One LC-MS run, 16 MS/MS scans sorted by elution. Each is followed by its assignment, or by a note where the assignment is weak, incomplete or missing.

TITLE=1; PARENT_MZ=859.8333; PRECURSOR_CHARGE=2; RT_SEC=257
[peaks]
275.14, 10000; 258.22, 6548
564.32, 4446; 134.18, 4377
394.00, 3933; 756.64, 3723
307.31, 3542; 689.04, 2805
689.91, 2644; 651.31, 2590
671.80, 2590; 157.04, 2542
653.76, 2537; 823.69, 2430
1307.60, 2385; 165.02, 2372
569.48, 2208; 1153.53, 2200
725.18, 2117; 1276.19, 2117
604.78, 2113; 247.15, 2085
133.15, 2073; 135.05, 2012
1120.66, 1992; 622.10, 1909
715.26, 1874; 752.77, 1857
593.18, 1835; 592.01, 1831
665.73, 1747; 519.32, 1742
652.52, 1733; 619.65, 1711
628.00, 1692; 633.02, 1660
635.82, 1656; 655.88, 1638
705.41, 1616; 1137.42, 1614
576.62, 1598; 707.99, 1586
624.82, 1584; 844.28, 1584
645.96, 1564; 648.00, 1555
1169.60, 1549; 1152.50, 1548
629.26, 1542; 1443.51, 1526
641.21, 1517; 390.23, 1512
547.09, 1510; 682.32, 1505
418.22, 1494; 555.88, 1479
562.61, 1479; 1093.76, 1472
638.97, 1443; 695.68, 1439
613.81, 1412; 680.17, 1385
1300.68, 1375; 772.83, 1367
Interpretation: HHHHDSDSNSPC(+57.02)C(+57.02)K as its M+1 isotope, tentative, 60%
Fragment ions: 307.31 [y2], 564.32 [y4], 651.31 [y5], 1169.60 [y10], 653.76 [y11++], 1443.51 [y12], 275.14 [b2], 1152.50 [y10-NH3], 1137.42 [b10-NH3], 247.15 [a2]

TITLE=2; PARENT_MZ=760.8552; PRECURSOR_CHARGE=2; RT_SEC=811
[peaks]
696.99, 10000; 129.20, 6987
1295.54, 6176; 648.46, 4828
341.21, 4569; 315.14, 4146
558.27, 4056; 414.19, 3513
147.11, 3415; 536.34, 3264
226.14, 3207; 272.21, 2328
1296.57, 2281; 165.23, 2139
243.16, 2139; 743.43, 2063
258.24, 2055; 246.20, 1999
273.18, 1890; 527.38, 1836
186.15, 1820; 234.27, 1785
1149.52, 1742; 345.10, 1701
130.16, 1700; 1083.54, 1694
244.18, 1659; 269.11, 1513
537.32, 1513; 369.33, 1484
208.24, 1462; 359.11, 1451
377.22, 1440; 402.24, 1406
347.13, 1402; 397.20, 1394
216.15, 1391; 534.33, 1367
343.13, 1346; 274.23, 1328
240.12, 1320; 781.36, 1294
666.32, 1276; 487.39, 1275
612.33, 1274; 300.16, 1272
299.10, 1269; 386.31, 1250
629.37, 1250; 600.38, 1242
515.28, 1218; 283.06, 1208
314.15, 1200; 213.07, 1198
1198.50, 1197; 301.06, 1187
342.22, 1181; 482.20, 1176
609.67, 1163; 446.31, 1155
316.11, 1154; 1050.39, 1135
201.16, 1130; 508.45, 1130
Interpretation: KPPDSSKDEC(+57.02)MVK, confident, 99%
Fragment ions: 147.11 [y1], 246.20 [y2], 377.22 [y3], 666.32 [y5], 781.36 [y6], 1083.54 [y9], 1198.50 [y10], 1295.54 [y11], 648.46 [y11++], 696.99 [y12++], 226.14 [b2], 612.33 [b6], 129.20 [y1-H2O], 359.11 [y3-H2O], 208.24 [b2-H2O], 1296.57 [y11 M+1]

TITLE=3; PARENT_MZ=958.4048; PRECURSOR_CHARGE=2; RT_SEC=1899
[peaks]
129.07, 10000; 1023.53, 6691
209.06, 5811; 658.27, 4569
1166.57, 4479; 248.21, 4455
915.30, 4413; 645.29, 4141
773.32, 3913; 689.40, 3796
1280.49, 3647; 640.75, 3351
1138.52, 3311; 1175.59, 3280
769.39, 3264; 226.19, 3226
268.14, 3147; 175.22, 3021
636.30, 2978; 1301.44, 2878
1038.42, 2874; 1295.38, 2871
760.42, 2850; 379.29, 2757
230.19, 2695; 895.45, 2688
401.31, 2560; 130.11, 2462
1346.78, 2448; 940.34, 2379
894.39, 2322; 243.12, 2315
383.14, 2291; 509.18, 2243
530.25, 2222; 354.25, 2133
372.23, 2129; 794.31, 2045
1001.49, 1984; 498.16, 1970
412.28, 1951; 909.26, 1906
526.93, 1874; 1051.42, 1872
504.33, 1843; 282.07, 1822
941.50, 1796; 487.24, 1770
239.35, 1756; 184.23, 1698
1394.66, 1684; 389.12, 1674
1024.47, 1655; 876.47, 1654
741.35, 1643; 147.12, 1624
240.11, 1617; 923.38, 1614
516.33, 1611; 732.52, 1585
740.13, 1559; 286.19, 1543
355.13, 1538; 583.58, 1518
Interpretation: no confident match

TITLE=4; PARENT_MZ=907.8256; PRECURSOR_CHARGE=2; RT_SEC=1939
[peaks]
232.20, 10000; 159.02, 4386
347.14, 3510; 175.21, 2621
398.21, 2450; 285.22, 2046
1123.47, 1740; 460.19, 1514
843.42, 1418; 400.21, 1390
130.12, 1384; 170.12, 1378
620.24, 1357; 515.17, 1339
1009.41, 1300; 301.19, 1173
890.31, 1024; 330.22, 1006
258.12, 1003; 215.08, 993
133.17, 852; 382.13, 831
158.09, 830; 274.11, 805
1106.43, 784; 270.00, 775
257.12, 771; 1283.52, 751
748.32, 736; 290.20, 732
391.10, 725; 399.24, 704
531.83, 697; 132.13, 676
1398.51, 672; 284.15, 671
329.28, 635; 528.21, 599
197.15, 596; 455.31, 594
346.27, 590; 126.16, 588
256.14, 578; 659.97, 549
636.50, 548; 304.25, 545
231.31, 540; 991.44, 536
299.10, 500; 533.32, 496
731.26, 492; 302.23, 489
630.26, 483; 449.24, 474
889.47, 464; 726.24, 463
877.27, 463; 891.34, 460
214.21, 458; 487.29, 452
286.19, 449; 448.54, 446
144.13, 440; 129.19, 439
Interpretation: WDDDC(+57.02)NTC(+57.02)QC(+57.02)LN(+0.98)GR, confident, 99%
Fragment ions: 175.21 [y1], 232.20 [y2], 347.14 [y3], 460.19 [y4], 620.24 [y5], 748.32 [y6], 1009.41 [y8], 1123.47 [y9], 1283.52 [y10], 1398.51 [y11], 158.09 [y1-NH3], 214.21 [y2-H2O], 215.08 [y2-NH3], 330.22 [y3-NH3], 731.26 [y6-NH3], 991.44 [y8-H2O], 1106.43 [y9-NH3], 284.15 [b2-H2O], 515.17 [b4-NH3], 274.11 [a2], 890.31 [b7-NH3 or y7-H2O]

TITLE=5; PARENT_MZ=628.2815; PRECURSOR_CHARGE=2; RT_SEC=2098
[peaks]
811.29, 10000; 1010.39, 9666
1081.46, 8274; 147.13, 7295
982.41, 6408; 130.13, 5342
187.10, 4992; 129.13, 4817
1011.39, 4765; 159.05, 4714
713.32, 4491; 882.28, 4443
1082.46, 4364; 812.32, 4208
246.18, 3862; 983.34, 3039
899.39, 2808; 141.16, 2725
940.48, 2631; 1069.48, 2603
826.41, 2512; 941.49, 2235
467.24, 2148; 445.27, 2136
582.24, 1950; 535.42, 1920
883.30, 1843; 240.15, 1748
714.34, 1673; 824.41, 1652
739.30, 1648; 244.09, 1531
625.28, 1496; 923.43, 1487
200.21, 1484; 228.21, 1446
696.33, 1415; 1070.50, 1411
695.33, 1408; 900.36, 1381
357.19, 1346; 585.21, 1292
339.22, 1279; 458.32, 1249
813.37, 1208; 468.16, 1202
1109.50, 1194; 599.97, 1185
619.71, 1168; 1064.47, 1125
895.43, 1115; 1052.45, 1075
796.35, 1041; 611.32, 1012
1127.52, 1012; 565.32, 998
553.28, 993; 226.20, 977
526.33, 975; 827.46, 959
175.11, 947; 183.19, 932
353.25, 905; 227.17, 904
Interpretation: GEENLMDAQVK with a sodium ion in place of a proton (+21.982 Da); the site is not settled, fairly confident, 90%
Fragment ions: 147.13 [y1], 246.18 [y2], 445.27 [y4], 582.24 [y5], 713.32 [y6], 826.41 [y7], 940.48 [y8], 1069.48 [y9], 535.42 [y9++], 599.97 [y10++], 187.10 [b2], 811.29 [b7], 882.28 [b8], 1010.39 [b9], 1109.50 [b10], 129.13 [y1-H2O], 130.13 [y1-NH3], 228.21 [y2-H2O], 695.33 [y6-H2O], 696.33 [y6-NH3], 923.43 [y8-NH3], 1052.45 [y9-NH3], 159.05 [a2], 357.19 [y3-NH3 or y6++], 714.34 [y6 M+1], 812.32 [b7 M+1], 827.46 [y7 M+1], 883.30 [b8 M+1], 1011.39 [b9 M+1], 1070.50 [y9 M+1]

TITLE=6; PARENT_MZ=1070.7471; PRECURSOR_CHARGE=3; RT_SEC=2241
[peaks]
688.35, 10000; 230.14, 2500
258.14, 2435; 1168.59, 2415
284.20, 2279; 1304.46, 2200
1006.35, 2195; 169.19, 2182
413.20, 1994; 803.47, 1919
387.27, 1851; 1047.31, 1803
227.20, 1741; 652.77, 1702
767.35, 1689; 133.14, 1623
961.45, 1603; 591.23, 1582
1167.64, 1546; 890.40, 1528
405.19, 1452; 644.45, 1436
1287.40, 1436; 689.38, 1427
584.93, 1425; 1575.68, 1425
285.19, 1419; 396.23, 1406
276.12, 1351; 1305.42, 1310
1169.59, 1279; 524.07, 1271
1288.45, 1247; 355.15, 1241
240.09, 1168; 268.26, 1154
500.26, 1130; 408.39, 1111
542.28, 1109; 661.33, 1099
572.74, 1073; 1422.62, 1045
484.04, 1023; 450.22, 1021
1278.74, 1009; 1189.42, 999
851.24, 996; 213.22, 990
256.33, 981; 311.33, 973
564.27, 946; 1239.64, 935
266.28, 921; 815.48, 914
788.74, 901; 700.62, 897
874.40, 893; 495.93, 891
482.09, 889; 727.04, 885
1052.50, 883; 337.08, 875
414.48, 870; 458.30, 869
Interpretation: C(+57.02)PPVHHGC(+57.02)EDDPC(+57.02)PEGSEC(+57.02)VSDPWEEK as its M+1 isotope, fairly confident, 90%
Fragment ions: 276.12 [y2], 405.19 [y3], 688.35 [y5], 803.47 [y6], 890.40 [y7], 1422.62 [y12], 258.14 [b2], 355.15 [b3], 1189.42 [b10], 1304.46 [b11], 652.77 [b11++], 240.09 [b2-H2O], 337.08 [b3-H2O], 133.14 [a1], 230.14 [a2], 591.23 [b5 or y4], 767.35 [b7-H2O or y13-H2O++], 689.38 [y5 M+1], 1305.42 [b11 M+1]

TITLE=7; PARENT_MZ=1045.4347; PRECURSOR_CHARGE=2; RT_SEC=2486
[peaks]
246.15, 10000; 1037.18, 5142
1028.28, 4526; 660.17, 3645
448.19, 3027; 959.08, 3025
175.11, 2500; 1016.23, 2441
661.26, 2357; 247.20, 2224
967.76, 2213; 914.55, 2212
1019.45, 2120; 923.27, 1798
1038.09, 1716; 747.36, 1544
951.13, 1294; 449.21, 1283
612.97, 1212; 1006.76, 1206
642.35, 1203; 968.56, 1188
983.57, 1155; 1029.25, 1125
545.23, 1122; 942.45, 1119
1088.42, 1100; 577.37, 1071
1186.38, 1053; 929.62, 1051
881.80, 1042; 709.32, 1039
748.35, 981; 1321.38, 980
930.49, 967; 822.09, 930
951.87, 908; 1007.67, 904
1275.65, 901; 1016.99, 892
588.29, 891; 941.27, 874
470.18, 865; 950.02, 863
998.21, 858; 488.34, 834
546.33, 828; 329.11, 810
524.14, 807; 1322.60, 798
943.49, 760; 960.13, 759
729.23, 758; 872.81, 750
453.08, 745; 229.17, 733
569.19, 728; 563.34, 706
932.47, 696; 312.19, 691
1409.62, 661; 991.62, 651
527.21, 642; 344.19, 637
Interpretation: GDRSEDFGVNEDLADSDAR, carrying a sodium ion in place of a proton (+21.982 Da) at an undetermined site, fairly confident, 90%
Fragment ions: 175.11 [y1], 246.15 [y2], 448.19 [y4], 563.34 [y5], 747.36 [y7], 881.80 [y16++], 329.11 [b3], 545.23 [b5], 660.17 [b6], 229.17 [y2-NH3], 344.19 [y3-NH3], 312.19 [b3-NH3], 527.21 [b5-H2O], 642.35 [y12++ or b6-H2O]

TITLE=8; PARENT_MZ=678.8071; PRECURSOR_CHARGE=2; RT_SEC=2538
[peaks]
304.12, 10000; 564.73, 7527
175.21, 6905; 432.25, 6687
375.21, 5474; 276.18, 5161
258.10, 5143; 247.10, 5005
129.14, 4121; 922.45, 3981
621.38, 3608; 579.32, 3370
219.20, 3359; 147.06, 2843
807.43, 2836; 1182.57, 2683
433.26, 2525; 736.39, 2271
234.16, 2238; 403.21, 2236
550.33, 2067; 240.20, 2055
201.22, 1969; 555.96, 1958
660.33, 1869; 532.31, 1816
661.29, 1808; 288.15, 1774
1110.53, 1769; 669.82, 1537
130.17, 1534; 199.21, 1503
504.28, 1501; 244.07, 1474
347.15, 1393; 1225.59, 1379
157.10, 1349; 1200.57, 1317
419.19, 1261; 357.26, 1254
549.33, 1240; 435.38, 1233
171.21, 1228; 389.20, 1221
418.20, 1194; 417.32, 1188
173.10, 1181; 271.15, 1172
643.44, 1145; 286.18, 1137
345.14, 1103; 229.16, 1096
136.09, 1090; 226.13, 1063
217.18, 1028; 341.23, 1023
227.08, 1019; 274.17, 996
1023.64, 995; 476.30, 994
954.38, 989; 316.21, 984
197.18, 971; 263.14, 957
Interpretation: MDSTN(+0.98)ADALYVR, confident, 99%
Fragment ions: 175.21 [y1], 274.17 [y2], 550.33 [y4], 621.38 [y5], 736.39 [y6], 807.43 [y7], 922.45 [y8], 1023.64 [y9], 1110.53 [y10], 555.96 [y10++], 1225.59 [y11], 247.10 [b2], 1182.57 [b11], 157.10 [y1-H2O], 419.19 [y3-H2O], 229.16 [b2-H2O], 316.21 [b3-H2O], 219.20 [a2], 532.31 [y4-H2O or b5-H2O], 669.82 [parent-H2O++], 136.09 [immonium Y]

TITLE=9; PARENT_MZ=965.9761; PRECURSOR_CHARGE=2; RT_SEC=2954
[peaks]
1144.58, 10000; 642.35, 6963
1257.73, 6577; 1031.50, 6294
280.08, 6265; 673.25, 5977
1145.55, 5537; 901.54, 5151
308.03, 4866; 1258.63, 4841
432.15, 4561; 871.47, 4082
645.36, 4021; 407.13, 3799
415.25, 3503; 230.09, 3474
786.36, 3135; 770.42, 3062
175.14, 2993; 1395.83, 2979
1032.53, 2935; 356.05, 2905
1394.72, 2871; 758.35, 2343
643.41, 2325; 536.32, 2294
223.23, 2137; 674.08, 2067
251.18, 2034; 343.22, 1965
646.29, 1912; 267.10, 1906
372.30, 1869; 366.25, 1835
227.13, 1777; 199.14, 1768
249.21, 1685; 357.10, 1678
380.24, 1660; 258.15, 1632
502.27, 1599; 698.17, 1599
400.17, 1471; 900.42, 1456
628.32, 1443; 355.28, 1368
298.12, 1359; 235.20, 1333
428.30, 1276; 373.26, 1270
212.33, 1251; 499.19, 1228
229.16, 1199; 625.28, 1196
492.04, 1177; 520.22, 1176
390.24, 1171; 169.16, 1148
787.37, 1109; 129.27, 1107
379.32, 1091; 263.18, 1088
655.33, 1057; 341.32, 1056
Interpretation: C(+57.02)FVEHILC(+57.02)TKPLPC(+57.02)R as its M+1 isotope, confident, 99%
Fragment ions: 175.14 [y1], 432.15 [y3], 642.35 [y5], 770.42 [y6], 871.47 [y7], 1031.50 [y8], 1144.58 [y9], 1257.73 [y10], 1394.72 [y11], 308.03 [b2], 407.13 [b3], 536.32 [b4], 673.25 [b5], 786.36 [b6], 625.28 [y5-NH3], 655.33 [b5-H2O], 280.08 [a2], 758.35 [a6], 643.41 [y5 M+1], 674.08 [b5 M+1], 787.37 [b6 M+1], 1032.53 [y8 M+1], 1145.55 [y9 M+1], 1258.63 [y10 M+1], 1395.83 [y11 M+1]

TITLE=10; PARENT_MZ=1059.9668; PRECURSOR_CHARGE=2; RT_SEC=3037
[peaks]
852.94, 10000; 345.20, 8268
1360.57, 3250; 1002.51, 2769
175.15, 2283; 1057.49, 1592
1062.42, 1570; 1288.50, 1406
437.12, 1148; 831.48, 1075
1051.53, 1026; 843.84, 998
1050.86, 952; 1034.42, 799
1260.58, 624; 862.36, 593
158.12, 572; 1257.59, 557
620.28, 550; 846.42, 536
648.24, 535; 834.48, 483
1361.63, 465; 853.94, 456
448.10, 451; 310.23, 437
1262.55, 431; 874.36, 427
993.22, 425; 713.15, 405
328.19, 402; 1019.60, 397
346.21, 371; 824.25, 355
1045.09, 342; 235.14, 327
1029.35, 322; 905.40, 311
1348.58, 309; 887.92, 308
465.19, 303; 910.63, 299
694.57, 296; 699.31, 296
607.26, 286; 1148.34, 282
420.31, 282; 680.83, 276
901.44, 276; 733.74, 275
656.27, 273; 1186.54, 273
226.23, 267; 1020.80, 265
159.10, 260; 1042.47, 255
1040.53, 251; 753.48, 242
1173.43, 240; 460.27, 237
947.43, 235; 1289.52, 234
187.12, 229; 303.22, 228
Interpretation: DALDGPAAEAEPEHSFDGLR and a sodium ion in place of a proton (+21.982 Da), position not fixed by the fragments, fairly confident, 90%
Fragment ions: 175.15 [y1], 345.20 [y3], 460.27 [y4], 607.26 [y5], 831.48 [y7], 1057.49 [y9], 1186.54 [y10], 1257.59 [y11], 1002.51 [y19++], 187.12 [b2], 437.12 [b4], 862.36 [b9], 1062.42 [b11], 1288.50 [b13], 158.12 [y1-NH3], 328.19 [y3-NH3], 1040.53 [y9-NH3], 905.40 [a10], 1034.42 [a11], 1050.86 [parent-H2O++], 1289.52 [b13 M+1]

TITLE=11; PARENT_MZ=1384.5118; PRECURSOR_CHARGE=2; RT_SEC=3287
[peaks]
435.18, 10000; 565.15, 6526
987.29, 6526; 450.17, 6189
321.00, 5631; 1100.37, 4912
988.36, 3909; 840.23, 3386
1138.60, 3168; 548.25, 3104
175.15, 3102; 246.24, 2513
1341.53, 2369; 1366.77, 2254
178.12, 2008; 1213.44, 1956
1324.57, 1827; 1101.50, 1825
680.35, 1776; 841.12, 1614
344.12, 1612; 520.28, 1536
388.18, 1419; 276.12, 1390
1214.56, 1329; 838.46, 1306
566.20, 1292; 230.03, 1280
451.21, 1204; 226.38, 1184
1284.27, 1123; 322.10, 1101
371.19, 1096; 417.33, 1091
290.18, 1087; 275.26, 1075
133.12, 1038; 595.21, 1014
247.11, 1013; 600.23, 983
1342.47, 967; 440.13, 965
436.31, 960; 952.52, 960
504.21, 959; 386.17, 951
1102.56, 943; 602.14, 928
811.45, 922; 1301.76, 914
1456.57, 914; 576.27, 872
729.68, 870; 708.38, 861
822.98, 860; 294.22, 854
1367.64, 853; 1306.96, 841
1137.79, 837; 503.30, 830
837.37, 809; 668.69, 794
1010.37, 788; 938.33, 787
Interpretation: C(+57.02)C(+57.02)NIC(+57.02)GTSENDDQLLFC(+57.02)DDC(+57.02)DR as its M+1 isotope, confident, 99%
Fragment ions: 175.15 [y1], 290.18 [y2], 450.17 [y3], 565.15 [y4], 840.23 [y6], 987.29 [y7], 1100.37 [y8], 1213.44 [y9], 1341.53 [y10], 1456.57 [y11], 321.00 [b2], 435.18 [b3], 548.25 [b4], 1324.57 [y10-NH3], 133.12 [a1], 680.35 [y5 or a5], 436.31 [b3 M+1], 451.21 [y3 M+1], 566.20 [y4 M+1], 841.12 [y6 M+1], 988.36 [y7 M+1], 1101.50 [y8 M+1], 1214.56 [y9 M+1], 1342.47 [y10 M+1]

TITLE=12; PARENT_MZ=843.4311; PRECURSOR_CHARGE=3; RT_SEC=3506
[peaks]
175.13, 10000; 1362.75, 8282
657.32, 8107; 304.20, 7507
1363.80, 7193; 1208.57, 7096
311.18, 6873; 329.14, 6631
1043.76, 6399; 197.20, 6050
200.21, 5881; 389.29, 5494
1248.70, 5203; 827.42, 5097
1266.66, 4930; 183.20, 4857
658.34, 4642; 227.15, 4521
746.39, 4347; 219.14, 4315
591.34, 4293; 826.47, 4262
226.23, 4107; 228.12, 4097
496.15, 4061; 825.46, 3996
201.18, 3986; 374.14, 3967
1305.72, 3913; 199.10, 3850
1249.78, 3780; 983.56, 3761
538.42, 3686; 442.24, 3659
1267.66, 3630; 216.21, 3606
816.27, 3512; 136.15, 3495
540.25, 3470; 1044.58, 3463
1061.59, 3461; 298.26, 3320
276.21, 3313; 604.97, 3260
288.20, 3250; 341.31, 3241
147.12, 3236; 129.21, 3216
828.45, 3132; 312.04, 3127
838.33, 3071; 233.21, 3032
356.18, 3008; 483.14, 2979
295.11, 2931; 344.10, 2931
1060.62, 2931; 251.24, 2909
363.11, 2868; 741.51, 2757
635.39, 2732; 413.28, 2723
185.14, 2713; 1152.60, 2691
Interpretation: LSQLPPSSSHMGGPPAGVGLPWAQR as its M+1 isotope, confident, 99%
Fragment ions: 175.13 [y1], 374.14 [y3], 657.32 [y5], 827.42 [y7], 983.56 [y9], 1248.70 [y12], 1305.72 [y13], 1362.75 [y14], 816.27 [y16++], 1043.76 [y21++], 329.14 [b3], 442.24 [b4], 356.18 [y3-H2O], 311.18 [b3-H2O], 828.45 [y7 M+1], 1249.78 [y12 M+1], 1363.80 [y14 M+1]

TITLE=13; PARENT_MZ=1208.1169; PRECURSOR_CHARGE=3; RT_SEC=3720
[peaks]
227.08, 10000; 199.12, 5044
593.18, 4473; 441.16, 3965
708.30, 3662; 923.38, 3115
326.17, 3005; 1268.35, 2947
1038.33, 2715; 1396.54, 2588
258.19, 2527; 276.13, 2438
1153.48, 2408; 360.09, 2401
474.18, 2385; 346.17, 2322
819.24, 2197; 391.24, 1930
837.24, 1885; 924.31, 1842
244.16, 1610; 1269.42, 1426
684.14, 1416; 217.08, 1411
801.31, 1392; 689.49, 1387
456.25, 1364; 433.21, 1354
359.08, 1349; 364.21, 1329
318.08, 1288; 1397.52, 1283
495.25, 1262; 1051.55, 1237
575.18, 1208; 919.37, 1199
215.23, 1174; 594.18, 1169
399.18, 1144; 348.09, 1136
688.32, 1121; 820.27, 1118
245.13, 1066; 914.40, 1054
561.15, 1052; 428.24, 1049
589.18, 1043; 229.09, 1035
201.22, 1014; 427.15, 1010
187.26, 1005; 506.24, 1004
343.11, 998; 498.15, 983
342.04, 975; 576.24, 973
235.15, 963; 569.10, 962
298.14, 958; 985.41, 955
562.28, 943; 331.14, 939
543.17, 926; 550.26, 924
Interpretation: FSEMMNN(+0.98)MGGDEDVDLPEVDGADDDSQDSDDEK, tentative, 40%; else FSEMMN(+0.98)NMGGDEDVDLPEVDGADDDSQDSDDEK, doubtful, 35%; else FSEMMNNMGGDEDVDLPEVDGADDDSQDSDDEK as its M+1 isotope, doubtful, 10%; else FSEMMNNMGGDEDVDLPEVDGADDDSQ(+0.98)DSDDEK, doubtful, 5%
The 1 Da shift has two readings: isotope or deamidation.
Fragment ions under the best match: 276.13 [y2], 391.24 [y3], 506.24 [y4], 593.18 [y5], 708.30 [y6], 923.38 [y8], 1038.33 [y9], 1153.48 [y10], 1268.35 [y11], 1396.54 [y13], 235.15 [b2], 364.21 [b3], 495.25 [b4], 258.19 [y2-H2O], 217.08 [b2-H2O], 346.17 [b3-H2O], 837.24 [b7-H2O or b15++], 594.18 [y5 M+1], 924.31 [y8 M+1], 1269.42 [y11 M+1], 1397.52 [y13 M+1]

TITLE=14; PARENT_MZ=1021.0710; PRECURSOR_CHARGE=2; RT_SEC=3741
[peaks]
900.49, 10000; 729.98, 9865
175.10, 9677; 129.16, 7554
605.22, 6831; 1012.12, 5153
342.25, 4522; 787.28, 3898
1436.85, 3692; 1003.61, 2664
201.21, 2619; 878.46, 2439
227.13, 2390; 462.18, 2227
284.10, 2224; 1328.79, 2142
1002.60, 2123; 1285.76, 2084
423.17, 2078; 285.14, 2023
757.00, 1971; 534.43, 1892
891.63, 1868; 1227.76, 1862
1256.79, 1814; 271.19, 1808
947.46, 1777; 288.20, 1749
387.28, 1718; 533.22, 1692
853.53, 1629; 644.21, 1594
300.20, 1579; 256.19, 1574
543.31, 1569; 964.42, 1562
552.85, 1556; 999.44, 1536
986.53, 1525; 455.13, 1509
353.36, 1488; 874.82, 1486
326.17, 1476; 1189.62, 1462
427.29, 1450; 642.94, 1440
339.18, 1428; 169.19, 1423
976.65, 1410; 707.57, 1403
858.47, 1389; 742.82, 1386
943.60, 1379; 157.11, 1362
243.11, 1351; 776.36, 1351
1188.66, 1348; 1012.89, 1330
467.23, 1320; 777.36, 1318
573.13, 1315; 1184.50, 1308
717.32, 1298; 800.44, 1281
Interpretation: LKPEDITQIQPQQLVLR, carrying a sodium ion in place of a proton (+21.982 Da) at an undetermined site, fairly confident, 90%
Fragment ions: 175.10 [y1], 288.20 [y2], 387.28 [y3], 853.53 [y7], 1436.85 [y12], 776.36 [y13++], 900.49 [y15++], 339.18 [b3], 605.22 [b5], 947.46 [b8], 1188.66 [b10], 1285.76 [b11], 707.57 [b12++], 157.11 [y1-H2O], 271.19 [y2-NH3], 462.18 [a4], 1012.12 [parent-H2O++]

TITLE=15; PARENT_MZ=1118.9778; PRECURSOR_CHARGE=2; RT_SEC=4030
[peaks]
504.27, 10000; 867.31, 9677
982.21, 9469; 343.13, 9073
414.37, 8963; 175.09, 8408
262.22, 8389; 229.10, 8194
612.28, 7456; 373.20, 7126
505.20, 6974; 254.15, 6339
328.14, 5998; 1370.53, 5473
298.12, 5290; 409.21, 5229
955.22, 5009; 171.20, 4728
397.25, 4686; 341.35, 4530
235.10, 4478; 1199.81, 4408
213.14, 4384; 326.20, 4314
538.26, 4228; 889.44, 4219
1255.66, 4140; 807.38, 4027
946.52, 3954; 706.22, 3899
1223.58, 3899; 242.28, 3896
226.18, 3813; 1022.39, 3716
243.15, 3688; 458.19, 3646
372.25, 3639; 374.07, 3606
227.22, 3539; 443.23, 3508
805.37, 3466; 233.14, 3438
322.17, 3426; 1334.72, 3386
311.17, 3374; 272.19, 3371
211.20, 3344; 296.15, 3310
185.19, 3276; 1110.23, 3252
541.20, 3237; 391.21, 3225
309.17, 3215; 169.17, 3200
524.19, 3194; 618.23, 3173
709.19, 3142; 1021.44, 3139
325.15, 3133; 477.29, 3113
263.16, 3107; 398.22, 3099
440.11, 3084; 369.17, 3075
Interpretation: VIDFDENTALDDAEEESFR with a sodium ion in place of a proton (+21.982 Da); the site is not settled, fairly confident, 90%
Fragment ions: 175.09 [y1], 322.17 [y2], 409.21 [y3], 538.26 [y4], 867.31 [y7], 213.14 [b2], 328.14 [b3], 612.28 [b5], 1370.53 [b12], 185.19 [a2], 1110.23 [parent-H2O++]

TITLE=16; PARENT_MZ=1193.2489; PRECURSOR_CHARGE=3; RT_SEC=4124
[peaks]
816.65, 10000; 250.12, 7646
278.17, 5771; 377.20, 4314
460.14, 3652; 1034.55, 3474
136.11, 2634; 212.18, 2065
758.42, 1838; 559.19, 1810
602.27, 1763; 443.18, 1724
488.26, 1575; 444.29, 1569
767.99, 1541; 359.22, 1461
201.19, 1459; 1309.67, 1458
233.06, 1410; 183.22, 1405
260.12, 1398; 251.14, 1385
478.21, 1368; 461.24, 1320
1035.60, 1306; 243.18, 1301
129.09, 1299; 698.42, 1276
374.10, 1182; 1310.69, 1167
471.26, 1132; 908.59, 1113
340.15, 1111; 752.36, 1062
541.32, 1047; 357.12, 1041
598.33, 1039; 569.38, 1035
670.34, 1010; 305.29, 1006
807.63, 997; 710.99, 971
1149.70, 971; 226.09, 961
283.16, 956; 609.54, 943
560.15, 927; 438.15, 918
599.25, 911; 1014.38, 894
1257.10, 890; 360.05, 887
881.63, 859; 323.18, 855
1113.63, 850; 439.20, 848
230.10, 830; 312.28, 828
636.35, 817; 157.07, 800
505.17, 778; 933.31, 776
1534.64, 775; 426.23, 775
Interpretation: NYVTVMQNNPLTSGLEPSPPQC(+57.02)DYIRPSLTGK as its M+1 isotope, leaning, 75%; else NYVTVMQN(+0.98)NPLTSGLEPSPPQC(+57.02)DYIRPSLTGK, doubtful, 5%; else NYVTVMQNN(+0.98)PLTSGLEPSPPQC(+57.02)DYIRPSLTGK, doubtful, 5%
Fragment ions under the best match: 305.29 [y3], 505.17 [y5], 602.27 [y6], 758.42 [y7], 1034.55 [y9], 1149.70 [y10], 1309.67 [y11], 1534.64 [y13], 767.99 [y13++], 816.65 [y14++], 908.59 [y16++], 1257.10 [y23++], 278.17 [b2], 377.20 [b3], 478.21 [b4], 881.63 [b16++], 129.09 [y1-H2O], 488.26 [y5-NH3], 260.12 [b2-H2O], 359.22 [b3-H2O], 460.14 [b4-H2O], 559.19 [b5-H2O], 933.31 [b8-NH3], 250.12 [a2], 136.11 [immonium Y], 461.24 [b4-H2O M+1], 1035.60 [y9 M+1], 1310.69 [y11 M+1]

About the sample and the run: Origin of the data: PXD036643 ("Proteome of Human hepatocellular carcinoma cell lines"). The analysed material came from Homo sapiens. Cells lysed in T-PER with sonication, FASP trypsin digestion, high-pH reversed-phase tip fractionation into six fractions; nanoLC C18 80-min gradient on Orbitrap Fusion Lumos, DDA with HCD and ion-trap MS2. Sample details: run type: fraction series; strain: HCCLM3; material: cultured cells; health: hepatocellular carcinoma; medium: DMEM with 10% fetal bovine serum; extract: whole-cell lysate tryptic peptides, high-pH reversed-phase fractionated; fraction: 1. Protease: trypsin. Fragment ions were generated by HCD. Fragment masses are of low resolution, good to about 0.5 m/z.